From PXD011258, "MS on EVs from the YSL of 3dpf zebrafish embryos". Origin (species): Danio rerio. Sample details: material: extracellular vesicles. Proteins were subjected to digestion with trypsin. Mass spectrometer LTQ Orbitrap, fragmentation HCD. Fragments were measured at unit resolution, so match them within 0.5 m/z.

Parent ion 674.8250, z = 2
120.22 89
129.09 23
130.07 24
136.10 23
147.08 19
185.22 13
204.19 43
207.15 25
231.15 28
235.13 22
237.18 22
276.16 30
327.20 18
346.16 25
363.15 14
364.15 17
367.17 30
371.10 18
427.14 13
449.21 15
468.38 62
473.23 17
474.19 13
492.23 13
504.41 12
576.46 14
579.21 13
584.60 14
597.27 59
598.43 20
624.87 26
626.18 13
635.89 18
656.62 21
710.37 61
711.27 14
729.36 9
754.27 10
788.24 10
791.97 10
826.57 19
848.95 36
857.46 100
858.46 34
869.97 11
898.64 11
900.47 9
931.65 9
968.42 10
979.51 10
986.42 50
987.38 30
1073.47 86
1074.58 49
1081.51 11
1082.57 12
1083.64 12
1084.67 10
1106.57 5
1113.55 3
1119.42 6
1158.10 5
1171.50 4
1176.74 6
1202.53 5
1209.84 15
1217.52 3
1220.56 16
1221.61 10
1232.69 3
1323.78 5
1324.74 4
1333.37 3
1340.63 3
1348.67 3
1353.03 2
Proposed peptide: GAFSEFLETYGK
Match probability: 0.99
Elemental formula: C63H89N13O20 | Precursor mass error: +0.6 ppm | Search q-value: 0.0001 | Source protein: Canalicular multispecific organic anion transporter 1 (abcc2, F1DB26) | Taxon: Danio rerio | Order taken from the database: G1-A2
Ions assigned:
120.22,imm(F)
129.09,b2
130.07,y1-NH3
136.10,imm(Y)
147.08,y1
204.19,y2
276.16,b3
363.15,b4
367.17,y3
468.38,y4
492.23,b5
579.21,y5-H2O
597.27,y5
598.43,y5 iso1
710.37,y6
711.27,y6 iso1
857.46,y7
858.46,y7 iso1
986.42,y8
987.38,y8 iso1
1073.47,y9
1074.58,y9 iso1
1220.56,y10
1221.61,y10 iso1